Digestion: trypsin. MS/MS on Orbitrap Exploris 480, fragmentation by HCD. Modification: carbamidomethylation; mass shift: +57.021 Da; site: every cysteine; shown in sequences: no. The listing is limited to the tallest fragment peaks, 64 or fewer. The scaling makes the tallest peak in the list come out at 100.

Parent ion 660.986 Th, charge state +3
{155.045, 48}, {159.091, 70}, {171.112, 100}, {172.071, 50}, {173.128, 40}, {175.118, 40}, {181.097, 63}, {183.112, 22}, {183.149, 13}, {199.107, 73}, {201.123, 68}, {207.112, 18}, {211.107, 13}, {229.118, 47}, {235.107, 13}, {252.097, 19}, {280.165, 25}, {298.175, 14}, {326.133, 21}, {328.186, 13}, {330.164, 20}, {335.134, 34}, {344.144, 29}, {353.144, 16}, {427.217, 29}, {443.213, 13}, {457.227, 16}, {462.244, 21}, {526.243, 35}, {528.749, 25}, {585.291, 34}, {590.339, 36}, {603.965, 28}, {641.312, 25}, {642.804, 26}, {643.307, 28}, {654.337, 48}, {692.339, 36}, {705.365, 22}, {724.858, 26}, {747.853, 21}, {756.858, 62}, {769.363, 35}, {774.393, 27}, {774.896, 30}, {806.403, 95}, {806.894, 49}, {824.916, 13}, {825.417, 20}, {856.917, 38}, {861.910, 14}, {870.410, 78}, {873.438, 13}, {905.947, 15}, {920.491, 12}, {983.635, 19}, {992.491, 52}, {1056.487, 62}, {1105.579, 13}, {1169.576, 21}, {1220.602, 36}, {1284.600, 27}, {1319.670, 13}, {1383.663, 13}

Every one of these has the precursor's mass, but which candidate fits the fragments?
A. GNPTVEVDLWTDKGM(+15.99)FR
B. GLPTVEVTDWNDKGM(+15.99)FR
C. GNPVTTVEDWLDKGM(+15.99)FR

Answer: A, GNPTVEVDLWTDKGM(+15.99)FR. The counts of b and y ions that match are 15 for A, 6 for B and 7 for C.

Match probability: 99%
Ion assignments: 155.045 b2-17, 159.091 W immonium, 171.112 int(PT-28), 172.071 b2, 173.128 int(TV-28), 175.118 y1, 181.097 int(PT-18), 183.112 int(TV-18), 199.107 int(PT), 201.123 int(TV), 211.107 int(VE-18), 229.118 int(VE), 252.097 b3-17, 280.165 int(PTV-18), 298.175 int(PTV), 326.133 int(EVD-18), 328.186 int(VEV), 330.164 int(TVE), 344.144 int(EVD), 353.144 b4-17, 427.217 int(PTVE), 443.213 int(VEVD), 457.227 int(EVDL), 462.244 y4-64, 526.243 y4, 528.749 y8^2+, 585.291 y9^2+, 590.339 y5-64, 603.965 y15^3+, 641.312 int(PTVEVD), 642.804 y10^2+, 643.307 y10^2+ isotope, 654.337 y5, 692.339 y11^2+, 705.365 y6-64, 769.363 y6, 824.916 y14-64^2+, 825.417 y14-64^2+ isotope, 856.917 y14^2+, 870.410 y7, 992.491 y8-64, 1056.487 y8, 1105.579 y9-64, 1169.576 y9, 1220.602 y10-64, 1284.600 y10, 1319.670 y11-64, 1383.663 y11